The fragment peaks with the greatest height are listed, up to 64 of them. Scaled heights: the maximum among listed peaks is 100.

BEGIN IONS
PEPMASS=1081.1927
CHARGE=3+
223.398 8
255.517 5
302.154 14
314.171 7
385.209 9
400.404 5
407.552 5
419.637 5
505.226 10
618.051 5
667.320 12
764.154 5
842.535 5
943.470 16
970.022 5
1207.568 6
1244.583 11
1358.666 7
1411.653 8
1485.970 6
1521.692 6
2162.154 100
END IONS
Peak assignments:
| m/z | ion |
|---|---|
| 505.226 | y4 |
| 1244.583 | y11 |
| 302.154 | b3 |
| 667.320 | b6 |
| 943.470 | b8 |
| 1521.692 | b14 |
| 385.209 | internal-LGVD |
Top hit: GMLIDHYIGFSGDDIHIIMTHTLGVDNEK
Reliability: toss-up
Observed mass: 3240.556 Da

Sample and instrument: Species sampled: Nitrososphaera viennensis EN76. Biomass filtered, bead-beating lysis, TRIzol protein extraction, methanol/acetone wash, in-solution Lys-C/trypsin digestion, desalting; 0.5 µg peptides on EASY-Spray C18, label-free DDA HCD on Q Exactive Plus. Sample conditions: strain: EN76; material: cells; treatment: copper limitation (TETA chelator); time: 13 days; extract: TRIzol protein extract. Protease used: trypsin. Instrument: Q Exactive Plus. Where isotope peaks gave a fragment's charge, it was converted to its singly charged m/z.